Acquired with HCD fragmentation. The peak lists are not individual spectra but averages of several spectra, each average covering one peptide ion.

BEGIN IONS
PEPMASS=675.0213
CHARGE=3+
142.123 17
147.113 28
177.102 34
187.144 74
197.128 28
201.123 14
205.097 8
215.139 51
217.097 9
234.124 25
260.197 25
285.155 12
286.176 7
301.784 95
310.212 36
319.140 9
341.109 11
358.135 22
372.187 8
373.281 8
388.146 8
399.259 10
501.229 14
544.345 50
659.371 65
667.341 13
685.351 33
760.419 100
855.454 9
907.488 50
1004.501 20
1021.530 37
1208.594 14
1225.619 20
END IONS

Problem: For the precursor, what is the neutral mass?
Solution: First m/z − 1.00728, then × 3: 2022.042 Da.

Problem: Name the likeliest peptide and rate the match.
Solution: ITIANGDIGFNFTDGNLIK
Match confidence: near certain

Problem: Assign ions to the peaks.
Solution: {"y1": 147.113, "internal GF-CO": 177.102, "y3(2+)": 187.144, "b2-H2O": 197.128, "internal GF": 205.097, "b2": 215.139, "y2": 260.197, "internal GNL": 285.155, "internal TIA": 286.176, "b3-H2O": 310.212, "internal GFN": 319.140, "internal ANGD": 358.135, "y3": 373.281, "internal TDGN": 388.146, "b4": 399.259, "y5": 544.345, "y6": 659.371, "b7-H2O": 667.341, "b7": 685.351, "y7": 760.419, "b9": 855.454, "y8": 907.488, "y9-NH3": 1004.501, "y9": 1021.530, "y11-NH3": 1208.594, "y11": 1225.619}

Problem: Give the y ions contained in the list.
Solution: y1, y2, y3, y5, y6, y7, y8, y9 and y11.

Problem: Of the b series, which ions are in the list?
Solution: b2, b4, b7 and b9.

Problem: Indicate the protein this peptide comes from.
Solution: Uncharacterized protein YaiL (yaiL, P51024), residues 82 to 100.